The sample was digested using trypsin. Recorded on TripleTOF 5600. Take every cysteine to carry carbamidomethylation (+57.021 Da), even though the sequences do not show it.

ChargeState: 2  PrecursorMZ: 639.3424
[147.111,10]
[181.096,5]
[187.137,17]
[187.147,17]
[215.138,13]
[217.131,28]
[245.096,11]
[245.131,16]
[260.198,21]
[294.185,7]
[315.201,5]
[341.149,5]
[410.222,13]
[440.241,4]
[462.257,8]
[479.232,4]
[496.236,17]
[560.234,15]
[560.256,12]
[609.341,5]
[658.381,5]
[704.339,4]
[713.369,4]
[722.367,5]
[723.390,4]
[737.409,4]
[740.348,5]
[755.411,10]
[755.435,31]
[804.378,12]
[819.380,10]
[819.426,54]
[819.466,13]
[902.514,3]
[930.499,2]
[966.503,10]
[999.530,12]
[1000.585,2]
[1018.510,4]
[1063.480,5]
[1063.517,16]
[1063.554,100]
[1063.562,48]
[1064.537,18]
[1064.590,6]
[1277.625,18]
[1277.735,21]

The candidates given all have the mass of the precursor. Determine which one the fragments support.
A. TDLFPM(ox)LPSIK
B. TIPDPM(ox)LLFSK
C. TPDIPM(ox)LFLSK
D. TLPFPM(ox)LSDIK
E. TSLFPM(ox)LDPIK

It's D: TLPFPM(ox)LSDIK.

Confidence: 99%
Fragment annotation: 147.111 y1; 187.147 a2; 215.138 b2; 217.131 internal PF-CO; 245.096 internal PM(ox); 245.131 internal PF; 260.198 y2; 294.185 b3-H2O; 410.222 y7^2; 462.257 y4; 560.234 internal PM(ox)LSD; 658.381 y6-CH4SO; 704.339 y6-H2O; 722.367 y6; 755.435 y7-CH4SO; 819.426 y7; 966.503 y8; 1018.510 b9; 1063.554 y9